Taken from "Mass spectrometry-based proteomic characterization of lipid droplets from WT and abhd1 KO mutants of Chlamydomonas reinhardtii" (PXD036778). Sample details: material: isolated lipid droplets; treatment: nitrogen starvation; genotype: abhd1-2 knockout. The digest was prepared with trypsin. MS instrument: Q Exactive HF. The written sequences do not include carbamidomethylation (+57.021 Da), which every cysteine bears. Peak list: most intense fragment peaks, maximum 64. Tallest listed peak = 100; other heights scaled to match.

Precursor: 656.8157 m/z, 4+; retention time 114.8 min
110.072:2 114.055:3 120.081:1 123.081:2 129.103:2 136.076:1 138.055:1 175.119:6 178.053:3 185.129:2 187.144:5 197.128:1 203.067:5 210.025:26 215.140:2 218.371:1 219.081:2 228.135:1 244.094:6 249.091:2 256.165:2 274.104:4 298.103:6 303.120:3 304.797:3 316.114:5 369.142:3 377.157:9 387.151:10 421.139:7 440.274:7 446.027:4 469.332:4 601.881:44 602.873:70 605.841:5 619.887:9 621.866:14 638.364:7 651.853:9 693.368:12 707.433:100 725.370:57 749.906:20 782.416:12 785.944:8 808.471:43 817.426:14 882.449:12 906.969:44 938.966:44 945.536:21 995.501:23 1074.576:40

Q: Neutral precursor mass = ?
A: The value is 2623.234 Da, the product of (m/z − 1.00728) and 4.

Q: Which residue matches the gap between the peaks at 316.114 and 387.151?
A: The two peaks differ by 71.037; this matches alanine (A), residue mass 71.037.

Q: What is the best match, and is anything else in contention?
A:
1. (+42.01)-ASDAM(+15.99)TINEALM(+15.99)EVEHTPAVHKR - confident, 99%

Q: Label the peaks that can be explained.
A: 110.072 (immonium H) | 114.055 (b1) | 175.119 (y1) | 185.129 (internal AL) | 187.144 (internal TI-CO) | 197.128 (internal TI-H2O) | 203.067 (internal SD) | 215.140 (internal TI) | 219.081 (internal AM(+15.99)) | 228.135 (internal IN) | 244.094 (internal NE) | 249.091 (internal M(+15.99)T) | 274.104 (internal SDA) | 298.103 (b3-H2O) | 316.114 (b3) | 369.142 (b4-H2O) | 387.151 (b4) | 421.139 (internal SDAM(+15.99)) | 440.274 (y3) | 651.853 (y11++) | 693.368 (y12-CH4SO++) | 707.433 (y6) | 725.370 (y12++) | 808.471 (y7) | 817.426 (y14++) | 906.969 (y16-CH4SO++) | 938.966 (y16++) | 945.536 (y8) | 995.501 (y17++) | 1074.576 (y9)

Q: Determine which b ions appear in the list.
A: b1, b3 and b4.

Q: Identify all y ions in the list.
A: y1, y3, y6, y7, y8, y9, y11, y12, y14, y16 and y17.

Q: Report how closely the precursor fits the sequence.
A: By calculation the m/z is 656.8165, which means an error of -1.3 ppm.